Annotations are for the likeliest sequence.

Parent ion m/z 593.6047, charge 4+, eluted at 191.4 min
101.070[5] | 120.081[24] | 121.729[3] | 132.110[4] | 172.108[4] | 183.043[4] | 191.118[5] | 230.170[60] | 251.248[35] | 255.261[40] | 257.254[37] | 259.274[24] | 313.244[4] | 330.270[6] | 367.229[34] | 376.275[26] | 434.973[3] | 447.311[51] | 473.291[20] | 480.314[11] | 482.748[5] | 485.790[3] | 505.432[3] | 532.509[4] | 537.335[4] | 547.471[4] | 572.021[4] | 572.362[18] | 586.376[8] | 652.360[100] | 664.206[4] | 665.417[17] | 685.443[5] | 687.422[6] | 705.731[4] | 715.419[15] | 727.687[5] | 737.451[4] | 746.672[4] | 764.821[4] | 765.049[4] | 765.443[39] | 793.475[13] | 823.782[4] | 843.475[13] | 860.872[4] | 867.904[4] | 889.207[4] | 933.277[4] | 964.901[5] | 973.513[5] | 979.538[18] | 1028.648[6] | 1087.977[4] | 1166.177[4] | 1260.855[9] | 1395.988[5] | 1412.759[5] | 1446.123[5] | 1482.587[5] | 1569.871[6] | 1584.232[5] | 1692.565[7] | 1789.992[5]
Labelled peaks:
ion	m/z
y1+	376.275
y2+	447.311
y4+	665.417
y5+	793.475
b1+	367.229
b2+	480.314
b3+	537.335
b4+	652.360
b5+	765.443
b7+	979.538
a5+	737.451
int. DK(+229.16)	473.291
int. VDK(+229.16)	572.362
int. DK(+229.16)L	586.376
int. LVDK(+229.16)	685.443
int. DK(+229.16)LE	715.419
imm Q	101.070
imm F	120.081
cleaved tag	230.170
Proposed peptides:
1. (+229.16)-HLGDLVDK(+229.16)LEQAFAK(+229.16) (firm)
Chemical formula: C100[13C]12H182N23[15N]3O29 | Calculated monoisotopic mass: 2370.3880 Da | Cleavages seen: 10 of 14 | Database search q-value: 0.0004 | Protein match: VWFD domain-containing protein (MGAL_10B075027, A0A8B6DL53) | Protein positions: 1340-1354 | Protein's organism: Mytilus galloprovincialis

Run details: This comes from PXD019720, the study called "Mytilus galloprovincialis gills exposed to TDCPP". In terms of species, the sample is from Mytilus galloprovincialis. Digest: trypsin. Tandem mass spectra were obtained on LTQ Orbitrap Elite.